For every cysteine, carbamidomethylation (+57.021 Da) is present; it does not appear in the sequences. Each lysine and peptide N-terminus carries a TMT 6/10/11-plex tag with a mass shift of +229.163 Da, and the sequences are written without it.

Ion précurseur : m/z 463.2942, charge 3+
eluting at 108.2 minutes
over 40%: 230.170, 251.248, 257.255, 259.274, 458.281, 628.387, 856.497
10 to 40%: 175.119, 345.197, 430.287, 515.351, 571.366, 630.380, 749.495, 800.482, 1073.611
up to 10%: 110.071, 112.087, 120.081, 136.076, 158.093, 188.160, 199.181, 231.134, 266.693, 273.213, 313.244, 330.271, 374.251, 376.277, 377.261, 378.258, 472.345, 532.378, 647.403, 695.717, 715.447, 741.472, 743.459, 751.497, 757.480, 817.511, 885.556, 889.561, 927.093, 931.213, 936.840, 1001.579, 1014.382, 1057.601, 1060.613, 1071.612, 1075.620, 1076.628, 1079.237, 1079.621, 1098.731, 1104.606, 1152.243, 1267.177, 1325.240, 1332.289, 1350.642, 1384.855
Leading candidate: DLLGLDKR 99%
Modified residues: only the fixed ones; Monoisotopic mass: 1386.8600 Da; Matched intensity: 42%; Source protein: Calcyclin-binding protein (MGAL_10B089095, A0A8B6CEY4); Residues: 29-36; Protein's organism: Mytilus galloprovincialis; Measured neutral mass: 1386.861 Da
Identified fragments:
175.119	y1
532.378	y2
266.693	y2++
647.403	y3
817.511	y5
345.197	b1
458.281	b2
571.366	b3
628.387	b4
741.472	b5
856.497	b6
158.093	y1-NH3
515.351	y2-NH3
630.380	y3-NH3
743.459	y4-NH3
800.482	y5-NH3
430.287	a2
112.087	immonium R-NH3
230.170	cleaved tag

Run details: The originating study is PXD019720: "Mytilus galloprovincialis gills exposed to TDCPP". Species of origin: Mytilus galloprovincialis. Experimental condition: run type: fraction series; material: gills; mixed conditions: control, solvent control (acetone) and TDCPP 10 µg/L at 7 and 28 days; extract: high pH reversed-phase peptide fraction; fraction: fraction 6. The enzyme used for digestion was trypsin. Instrument of acquisition: LTQ Orbitrap Elite.